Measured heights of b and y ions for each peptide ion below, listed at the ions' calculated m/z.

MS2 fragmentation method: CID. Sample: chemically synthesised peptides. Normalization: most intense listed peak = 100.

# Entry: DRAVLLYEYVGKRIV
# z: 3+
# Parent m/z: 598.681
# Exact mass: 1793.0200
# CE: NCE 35
mz;intensity;Annotation
272.135;2;b2
286.698;6;y5++
336.232;9;y6++
387.271;8;y3
416.240;8;b7++
417.763;23;y7++
442.241;6;b4
480.761;10;b8++
482.285;11;y8++
515.366;17;y4
555.325;23;b5
562.293;12;b9++
563.816;15;y9++
572.388;100;y5
611.827;1;b10++
620.358;2;y10++
640.338;3;b11++
668.409;45;b6
671.456;44;y6
676.900;3;y11++
726.435;3;y12++
761.953;9;y13++
782.436;7;b13++
831.472;20;b7
834.520;28;y7
838.978;3;b14++
840.004;4;y14++
960.515;48;b8
963.562;11;y8
1123.578;14;b9
1126.625;4;y9
1222.647;2;b10

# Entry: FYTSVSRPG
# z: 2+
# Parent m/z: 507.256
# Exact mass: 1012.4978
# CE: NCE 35
mz;intensity;Annotation
311.139;41;b2
329.193;19;y3
352.190;3;y7++
412.187;22;b3
416.225;100;y4
515.294;22;y5
598.287;28;b5
602.326;34;y6
685.319;9;b6
703.373;100;y7

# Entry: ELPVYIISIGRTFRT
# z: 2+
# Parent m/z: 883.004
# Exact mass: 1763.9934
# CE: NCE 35
mz;intensity;Annotation
423.235;4;y3
524.283;7;y4
525.806;4;y9++
582.348;2;y10++
602.318;11;b5
663.880;9;y11++
715.403;11;b6
737.405;4;y6
761.941;59;y13++
818.483;100;y14++
823.475;80;b14++
828.487;4;b7
850.489;4;y7
915.519;2;b8
937.521;4;y8
1050.605;4;y9
1163.690;4;y10
1241.725;7;b11
1326.753;2;y11
1489.841;4;b13

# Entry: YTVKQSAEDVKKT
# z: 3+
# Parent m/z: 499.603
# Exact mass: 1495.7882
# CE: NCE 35
mz;intensity;Annotation
238.166;27;y4++
246.644;12;b4++
248.160;14;y2
265.118;22;b2
295.679;12;y5++
310.674;1;b5++
354.190;7;b6++
360.200;7;y6++
364.187;4;b3
376.255;18;y3
389.708;8;b7++
395.719;8;y7++
439.235;26;y8++
454.230;33;b8++
475.324;34;y4
492.282;5;b4
503.264;2;y9++
511.743;8;b9++
561.277;4;b10++
567.312;43;y10++
590.351;34;y5
616.846;97;y11++
620.340;15;b5
625.325;16;b11++
667.370;61;y12++
689.372;100;b12++
707.372;9;b6
719.393;28;y6
778.409;14;b7
790.430;4;y7
877.463;3;y8
907.452;7;b8
1005.521;4;y9
1022.479;12;b9
1121.547;7;b10
1249.642;2;b11

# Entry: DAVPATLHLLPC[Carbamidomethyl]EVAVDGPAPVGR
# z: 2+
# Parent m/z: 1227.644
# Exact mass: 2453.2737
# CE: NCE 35
mz;intensity;Annotation
428.262;3;y4
596.352;1;y6
653.373;87;y7
668.361;2;b7
768.400;6;y8
805.420;12;b8
867.468;3;y9
893.967;7;y17++
901.461;2;b17++
918.504;26;b9
938.505;6;y10
950.509;2;y18++
1001.033;2;y19++
1014.017;4;b20++
1031.588;45;b10
1037.574;5;y11
1085.078;46;y21++
1134.612;5;y22++
1166.616;2;y12
1170.131;17;y23++
1326.647;3;y13
1417.714;2;b13
1423.700;100;y14
1516.783;8;b14
1536.784;37;y15
1587.820;2;b15
1649.868;16;y16
1686.888;6;b16
1786.927;13;y17
1801.915;33;b17
1900.011;2;y18

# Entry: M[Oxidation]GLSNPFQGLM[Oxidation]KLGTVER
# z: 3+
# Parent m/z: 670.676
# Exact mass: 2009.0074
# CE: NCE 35
mz;intensity;Annotation
205.064;2;b2
318.148;11;b3
401.743;1;y7++
403.230;1;y3
405.180;2;b4
475.260;2;y8++
504.278;3;y4
519.223;4;b5
560.313;4;y10++
561.299;15;y5
616.276;2;b6
624.342;3;y11++
674.383;1;y6
697.877;3;y12++
725.365;3;b13++
746.403;51;y13++
803.424;25;y14++
804.400;7;b15++
846.941;100;y15++
891.403;4;b8
903.483;12;y16++
931.993;5;y17++
949.514;1;y8